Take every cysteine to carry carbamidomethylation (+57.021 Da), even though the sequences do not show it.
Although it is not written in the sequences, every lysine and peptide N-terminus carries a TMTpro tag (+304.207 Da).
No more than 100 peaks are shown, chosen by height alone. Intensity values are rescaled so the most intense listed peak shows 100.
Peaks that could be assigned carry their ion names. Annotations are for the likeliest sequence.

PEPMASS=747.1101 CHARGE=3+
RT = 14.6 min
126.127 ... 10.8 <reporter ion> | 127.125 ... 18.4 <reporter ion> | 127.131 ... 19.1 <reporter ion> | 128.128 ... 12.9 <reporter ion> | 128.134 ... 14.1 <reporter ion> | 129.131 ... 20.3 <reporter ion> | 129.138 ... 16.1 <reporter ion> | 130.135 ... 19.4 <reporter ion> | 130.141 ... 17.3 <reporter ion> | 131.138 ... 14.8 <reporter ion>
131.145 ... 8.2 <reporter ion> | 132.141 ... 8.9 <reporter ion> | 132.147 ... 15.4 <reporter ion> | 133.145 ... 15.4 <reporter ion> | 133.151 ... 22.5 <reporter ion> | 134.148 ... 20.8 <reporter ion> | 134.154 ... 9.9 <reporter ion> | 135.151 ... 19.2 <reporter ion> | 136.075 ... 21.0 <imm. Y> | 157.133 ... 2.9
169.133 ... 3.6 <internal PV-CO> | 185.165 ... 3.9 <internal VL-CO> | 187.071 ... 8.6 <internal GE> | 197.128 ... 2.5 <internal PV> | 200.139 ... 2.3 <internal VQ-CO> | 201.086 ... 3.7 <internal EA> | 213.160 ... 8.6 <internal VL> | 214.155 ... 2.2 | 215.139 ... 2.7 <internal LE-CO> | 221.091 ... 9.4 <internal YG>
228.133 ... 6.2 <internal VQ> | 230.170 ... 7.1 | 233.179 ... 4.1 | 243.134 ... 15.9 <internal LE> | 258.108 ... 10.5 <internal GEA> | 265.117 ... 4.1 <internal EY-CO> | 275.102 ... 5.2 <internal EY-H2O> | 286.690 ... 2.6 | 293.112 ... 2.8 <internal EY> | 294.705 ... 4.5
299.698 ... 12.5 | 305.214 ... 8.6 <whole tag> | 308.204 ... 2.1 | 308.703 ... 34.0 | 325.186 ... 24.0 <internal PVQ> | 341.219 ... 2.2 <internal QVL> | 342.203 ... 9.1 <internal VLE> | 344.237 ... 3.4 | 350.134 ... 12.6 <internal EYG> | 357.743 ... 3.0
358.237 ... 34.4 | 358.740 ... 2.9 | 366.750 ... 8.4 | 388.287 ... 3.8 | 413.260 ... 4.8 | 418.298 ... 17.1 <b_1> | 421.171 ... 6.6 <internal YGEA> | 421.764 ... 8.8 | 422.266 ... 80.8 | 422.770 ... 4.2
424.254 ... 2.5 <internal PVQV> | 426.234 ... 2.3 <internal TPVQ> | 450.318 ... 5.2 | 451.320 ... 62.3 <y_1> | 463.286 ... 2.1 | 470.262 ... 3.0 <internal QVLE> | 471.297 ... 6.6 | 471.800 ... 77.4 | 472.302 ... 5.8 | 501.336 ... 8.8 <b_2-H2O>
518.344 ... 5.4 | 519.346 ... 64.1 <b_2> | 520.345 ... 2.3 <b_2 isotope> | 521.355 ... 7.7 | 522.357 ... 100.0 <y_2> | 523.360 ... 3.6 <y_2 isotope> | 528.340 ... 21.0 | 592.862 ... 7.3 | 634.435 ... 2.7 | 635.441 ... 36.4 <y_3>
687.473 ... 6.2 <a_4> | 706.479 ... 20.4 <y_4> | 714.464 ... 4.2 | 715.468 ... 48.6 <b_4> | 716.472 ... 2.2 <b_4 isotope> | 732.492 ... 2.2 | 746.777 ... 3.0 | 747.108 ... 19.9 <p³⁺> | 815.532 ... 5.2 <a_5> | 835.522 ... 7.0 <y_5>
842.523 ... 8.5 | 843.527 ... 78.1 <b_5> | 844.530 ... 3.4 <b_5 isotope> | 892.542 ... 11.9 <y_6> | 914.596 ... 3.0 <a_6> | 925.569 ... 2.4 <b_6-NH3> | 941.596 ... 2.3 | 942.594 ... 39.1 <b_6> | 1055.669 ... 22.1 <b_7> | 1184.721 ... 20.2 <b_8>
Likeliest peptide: LTPVQVLEYGEAIAK [0.99]
Modified residues: only the fixed ones; Mass error: -1.6 ppm; Explained intensity: 73%; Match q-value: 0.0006; Protein: Sorbin and SH3 domain-containing protein 1 (SORBS1, Q9BX66); Protein positions: 861-875; Protein's organism: Homo sapiens; Precursor neutral mass: 2238.308 Da; Order not fixed by the main ion series: P3-V4

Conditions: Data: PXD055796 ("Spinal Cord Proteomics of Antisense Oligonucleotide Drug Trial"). In terms of species, the sample is from Homo sapiens. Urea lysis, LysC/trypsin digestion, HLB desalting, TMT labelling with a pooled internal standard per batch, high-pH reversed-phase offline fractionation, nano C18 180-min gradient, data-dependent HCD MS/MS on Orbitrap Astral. Sample details: run type: fraction series; material: spinal cord tissue; extract: high-pH reversed-phase peptide fraction; fraction: 06. Cleavage enzyme: trypsin. Setup: Orbitrap Astral, HCD.